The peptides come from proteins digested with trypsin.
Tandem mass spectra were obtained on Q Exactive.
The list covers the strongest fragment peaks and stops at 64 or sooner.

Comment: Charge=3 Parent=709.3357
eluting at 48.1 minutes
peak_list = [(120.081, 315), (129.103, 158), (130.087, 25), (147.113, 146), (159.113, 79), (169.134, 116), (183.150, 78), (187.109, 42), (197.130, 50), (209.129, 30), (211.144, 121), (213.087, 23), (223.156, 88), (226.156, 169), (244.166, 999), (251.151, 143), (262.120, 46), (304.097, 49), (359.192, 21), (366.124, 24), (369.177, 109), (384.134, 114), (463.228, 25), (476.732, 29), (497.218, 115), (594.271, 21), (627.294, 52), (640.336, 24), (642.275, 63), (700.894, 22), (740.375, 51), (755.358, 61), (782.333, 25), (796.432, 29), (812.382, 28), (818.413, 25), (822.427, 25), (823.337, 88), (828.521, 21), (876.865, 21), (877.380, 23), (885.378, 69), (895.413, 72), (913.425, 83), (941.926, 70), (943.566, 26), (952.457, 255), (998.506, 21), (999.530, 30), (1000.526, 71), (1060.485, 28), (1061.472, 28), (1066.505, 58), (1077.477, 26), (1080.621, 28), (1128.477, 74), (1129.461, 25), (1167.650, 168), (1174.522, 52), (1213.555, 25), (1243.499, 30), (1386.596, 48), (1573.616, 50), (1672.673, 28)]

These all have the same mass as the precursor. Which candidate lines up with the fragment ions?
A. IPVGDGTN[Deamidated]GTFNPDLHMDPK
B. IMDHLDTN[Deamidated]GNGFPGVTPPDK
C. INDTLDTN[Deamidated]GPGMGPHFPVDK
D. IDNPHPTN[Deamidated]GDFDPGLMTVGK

A
Count of matched b and y ions: 16 for A, 3 for B, 1 for C and 1 for D.

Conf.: strong, 95%
Peak labels:
* 120.081 = imm. F
* 129.103 = y1-H2O
* 130.087 = y1-NH3
* 147.113 = y1
* 169.134 = internal PV-CO
* 183.150 = a2
* 197.130 = internal PV
* 211.144 = b2
* 213.087 = internal PD
* 223.156 = internal LH-CO
* 226.156 = y2-H2O
* 244.166 = y2
* 251.151 = internal LH
* 262.120 = internal FN
* 359.192 = y3
* 369.177 = internal PVGD
* 384.134 = internal HMD
* 463.228 = internal PDLH
* 476.732 = y8(2+)
* 497.218 = internal DLHM
* 594.271 = internal PDLHM
* 627.294 = y5
* 640.336 = b7
* 740.375 = y6
* 755.358 = b8
* 812.382 = b9
* 895.413 = b10-H2O
* 913.425 = b10
* 941.926 = b18(2+)
* 952.457 = y8
* 1060.485 = b11
* 1066.505 = y9
* 1213.555 = y10